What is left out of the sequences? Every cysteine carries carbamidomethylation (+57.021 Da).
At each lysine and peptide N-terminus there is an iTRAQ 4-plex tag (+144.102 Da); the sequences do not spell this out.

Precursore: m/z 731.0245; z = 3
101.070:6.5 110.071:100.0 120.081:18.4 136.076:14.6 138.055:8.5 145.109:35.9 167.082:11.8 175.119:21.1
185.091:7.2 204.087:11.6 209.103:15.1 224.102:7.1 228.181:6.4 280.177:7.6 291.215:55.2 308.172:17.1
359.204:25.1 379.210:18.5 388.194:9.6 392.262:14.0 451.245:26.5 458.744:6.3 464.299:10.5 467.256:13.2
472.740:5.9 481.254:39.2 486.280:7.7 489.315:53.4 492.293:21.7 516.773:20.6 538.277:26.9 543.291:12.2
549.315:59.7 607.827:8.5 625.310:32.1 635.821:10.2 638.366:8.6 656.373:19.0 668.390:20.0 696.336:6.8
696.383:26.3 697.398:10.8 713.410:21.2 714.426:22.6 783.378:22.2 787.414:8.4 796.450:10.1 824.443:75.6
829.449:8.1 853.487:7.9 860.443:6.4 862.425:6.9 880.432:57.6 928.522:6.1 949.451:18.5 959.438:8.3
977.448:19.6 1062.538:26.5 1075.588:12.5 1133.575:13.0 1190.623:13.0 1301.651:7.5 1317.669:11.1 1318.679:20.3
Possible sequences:
1. VDPSLMEDSDDGPSLPTK (0.90)
Calculated monoisotopic mass: 2190.0606 Da | Share of listed intensity explained: 18% | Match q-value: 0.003 | From protein: Protein RER1 (Rer1, Q9CQU3) | Protein positions: 87-104
Ions assigned: 291.215: y1 | 489.315: y3 | 145.109: tag ion | 359.204: b2 | 656.373: b5 | 392.262: y2 | 543.291: b4 | 638.366: b5-H2O | 787.414: b6

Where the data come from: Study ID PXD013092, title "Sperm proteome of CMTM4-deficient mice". This sample is of Mus musculus origin. The sample: material: sperm; itraq mix: Cmtm4 knockout and wild type. Digestion enzyme: trypsin. The mass spectrometer used for acquisition was Q Exactive.